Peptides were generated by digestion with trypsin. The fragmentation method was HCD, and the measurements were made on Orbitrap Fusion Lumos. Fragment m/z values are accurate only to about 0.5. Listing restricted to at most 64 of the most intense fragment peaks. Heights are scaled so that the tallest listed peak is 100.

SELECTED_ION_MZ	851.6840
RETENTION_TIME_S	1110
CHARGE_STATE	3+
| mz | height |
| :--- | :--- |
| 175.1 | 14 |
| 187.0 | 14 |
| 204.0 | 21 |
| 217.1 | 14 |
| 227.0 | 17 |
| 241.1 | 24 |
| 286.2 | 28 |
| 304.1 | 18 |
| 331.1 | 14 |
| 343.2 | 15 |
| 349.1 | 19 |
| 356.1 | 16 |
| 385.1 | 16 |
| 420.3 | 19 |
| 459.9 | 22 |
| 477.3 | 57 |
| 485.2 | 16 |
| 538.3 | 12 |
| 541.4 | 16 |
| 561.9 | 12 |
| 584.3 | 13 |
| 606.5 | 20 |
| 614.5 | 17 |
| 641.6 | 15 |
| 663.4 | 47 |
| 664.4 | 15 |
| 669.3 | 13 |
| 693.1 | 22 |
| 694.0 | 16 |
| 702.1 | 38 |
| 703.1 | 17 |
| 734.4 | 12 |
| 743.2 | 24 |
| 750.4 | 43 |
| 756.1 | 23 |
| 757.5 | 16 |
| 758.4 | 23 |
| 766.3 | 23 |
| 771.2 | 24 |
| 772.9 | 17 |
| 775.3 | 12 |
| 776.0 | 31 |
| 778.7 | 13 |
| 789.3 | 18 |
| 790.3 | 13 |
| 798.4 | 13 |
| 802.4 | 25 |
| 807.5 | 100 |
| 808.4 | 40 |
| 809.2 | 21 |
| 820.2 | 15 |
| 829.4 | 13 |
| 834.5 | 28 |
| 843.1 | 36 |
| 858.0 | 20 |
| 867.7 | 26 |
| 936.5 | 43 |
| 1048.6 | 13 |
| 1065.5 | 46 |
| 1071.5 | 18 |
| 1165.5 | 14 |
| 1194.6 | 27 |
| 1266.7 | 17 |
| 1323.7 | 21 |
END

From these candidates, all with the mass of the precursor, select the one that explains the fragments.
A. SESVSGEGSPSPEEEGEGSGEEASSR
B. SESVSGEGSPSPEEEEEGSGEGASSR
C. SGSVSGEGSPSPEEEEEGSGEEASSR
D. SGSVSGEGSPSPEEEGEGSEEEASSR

B, that is, SESVSGEGSPSPEEEEEGSGEGASSR. b and y ions matched to peaks: 11 for A, 17 for B, 5 for C and 6 for D.

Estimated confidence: near certain, 99%
Fragment annotation: {"175.1": "y1", "217.1": "b2", "286.2": "b3-H2O", "304.1": "b3", "349.1": "y3", "385.1": "b4-H2O", "420.3": "y4", "477.3": "y5", "606.5": "y6", "663.4": "y7", "664.4": "y7 13C", "750.4": "y8", "775.3": "y15++", "802.4": "b9-H2O", "807.5": "y9", "808.4": "y9 13C", "867.7": "y17++", "936.5": "y10", "1065.5": "y11", "1194.6": "y12", "1323.7": "y13"}